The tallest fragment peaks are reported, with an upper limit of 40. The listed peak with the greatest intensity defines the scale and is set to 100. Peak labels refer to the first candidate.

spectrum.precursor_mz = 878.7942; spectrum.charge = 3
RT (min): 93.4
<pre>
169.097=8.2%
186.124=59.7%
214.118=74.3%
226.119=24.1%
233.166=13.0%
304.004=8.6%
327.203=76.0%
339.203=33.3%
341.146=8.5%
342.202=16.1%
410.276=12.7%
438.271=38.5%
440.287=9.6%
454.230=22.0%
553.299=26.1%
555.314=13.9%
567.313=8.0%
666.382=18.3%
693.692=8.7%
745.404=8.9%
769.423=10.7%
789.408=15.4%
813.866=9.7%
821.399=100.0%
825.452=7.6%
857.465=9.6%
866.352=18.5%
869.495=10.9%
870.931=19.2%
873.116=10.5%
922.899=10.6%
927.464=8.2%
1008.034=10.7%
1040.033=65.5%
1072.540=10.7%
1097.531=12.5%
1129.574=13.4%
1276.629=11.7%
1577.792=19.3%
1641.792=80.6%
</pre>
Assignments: 769.423 (y7), 1641.792 (y17), 821.399 (y17++), 870.931 (y18++ +V), 927.464 (y19++ +L), 1040.033 (y21++ +PQ), 1097.531 (y22++ +D), 214.118 (b2 +NV), 327.203 (b3 +L), 440.287 (b4 +L), 555.314 (b5 +D), 1072.540 (b22++), 1577.792 (y17-CH4SO), 1008.034 (y21-CH4SO++), 186.124 (a2), 226.119 (int(PQ)), 339.203 (int(PQL)), 341.146 (int(DPQ)), 342.202 (int(LLD)), 438.271 (int(PQLV)), 454.230 (int(LDPQ))
What it could be:
#1 NVLLDPQLVPGGGASEM[Oxidation]AVAHALTEK selected as M+1 - 90%
PTMs: oxidation on M17; Theoretical neutral mass: 2632.3531 Da; Bonds covered: 9 of 25; Observed mass: 2633.361 Da (M+1 peak)

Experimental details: The sample was obtained from Bos taurus. Testis tissue homogenized, digested with PreOmics iST kit; label-free DDA on Q Exactive HF-X with M-Class UPLC, C18 column, 85 min gradient. Sample details: material: testes parenchyma. Digestion was done with trypsin. The data were collected using HCD fragmentation.